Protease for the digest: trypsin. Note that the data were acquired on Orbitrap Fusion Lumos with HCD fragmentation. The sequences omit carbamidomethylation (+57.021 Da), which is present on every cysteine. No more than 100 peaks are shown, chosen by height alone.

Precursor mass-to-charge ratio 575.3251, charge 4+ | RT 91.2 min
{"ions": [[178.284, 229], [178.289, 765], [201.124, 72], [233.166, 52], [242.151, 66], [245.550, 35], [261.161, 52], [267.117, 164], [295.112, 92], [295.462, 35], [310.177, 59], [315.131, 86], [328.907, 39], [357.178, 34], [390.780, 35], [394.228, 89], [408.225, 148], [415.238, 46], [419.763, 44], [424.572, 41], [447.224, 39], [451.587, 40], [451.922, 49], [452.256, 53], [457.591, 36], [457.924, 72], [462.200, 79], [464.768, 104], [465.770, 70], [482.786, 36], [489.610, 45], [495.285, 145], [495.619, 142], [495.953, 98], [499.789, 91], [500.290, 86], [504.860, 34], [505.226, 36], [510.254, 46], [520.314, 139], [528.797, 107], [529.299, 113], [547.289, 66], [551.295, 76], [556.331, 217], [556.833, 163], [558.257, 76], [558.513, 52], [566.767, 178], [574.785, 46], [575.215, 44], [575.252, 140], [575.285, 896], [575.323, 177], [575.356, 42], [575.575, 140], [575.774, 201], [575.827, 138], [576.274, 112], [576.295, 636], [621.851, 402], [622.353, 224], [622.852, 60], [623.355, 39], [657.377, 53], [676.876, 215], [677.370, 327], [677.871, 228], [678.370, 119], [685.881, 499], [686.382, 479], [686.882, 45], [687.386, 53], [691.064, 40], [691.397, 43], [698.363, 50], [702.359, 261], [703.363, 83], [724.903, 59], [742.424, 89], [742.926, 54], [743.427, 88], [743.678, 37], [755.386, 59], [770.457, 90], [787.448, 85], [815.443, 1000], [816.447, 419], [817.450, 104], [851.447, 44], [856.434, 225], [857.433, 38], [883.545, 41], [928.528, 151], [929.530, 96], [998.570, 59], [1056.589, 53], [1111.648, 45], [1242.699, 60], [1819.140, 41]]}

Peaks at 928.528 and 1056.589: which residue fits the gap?
The two peaks differ by 128.061; this matches glutamine (Q), residue mass 128.059.

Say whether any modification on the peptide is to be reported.
Negative.

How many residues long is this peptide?
Its length is 19 residues.

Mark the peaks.
815.44 → b7
685.88 → y11++
686.38 → y11++ iso1
816.45 → b7 iso1
621.85 → y10++
677.37 → y11-NH3++
702.36 → b6
677.87 → y11-NH3++ iso1
622.35 → y10++ iso1
556.33 → y9++
676.88 → y11-H2O++
575.32 → precursor++++
556.83 → y9++ iso1
928.53 → b8
408.23 → b7++
495.29 → y12+++
495.62 → y12+++ iso1
575.58 → precursor++++ iso1
520.31 → y4
575.83 → precursor++++ iso2
678.37 → y11-NH3++ iso2
529.30 → b9++ iso1
528.80 → b9++
817.45 → b7 iso2
464.77 → b8++
495.95 → y12+++ iso2
929.53 → b8 iso1
499.79 → y8++
770.46 → y6
742.42 → y12++
743.43 → y12++ iso2
500.29 → y8++ iso1
787.45 → a7
703.36 → b6 iso1
201.12 → a2
242.15 → internal IQ
1242.70 → y10
622.85 → y10++ iso2
310.18 → y2
998.57 → y8
742.93 → y12++ iso1
657.38 → y5
687.39 → y11++ iso3
1056.59 → b9
1111.65 → y9
686.88 → y11++ iso2
883.55 → y7
623.36 → y10++ iso3
457.59 → y11+++

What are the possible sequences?
DLRPYGLIQMLDLLHPIYK
Estimated confidence: confident

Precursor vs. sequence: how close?
Error +4.6 ppm vs. calculated m/z 575.3224.

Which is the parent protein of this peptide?
S-adenosylmethionine synthase (metK, P0A819), residues 335 to 353.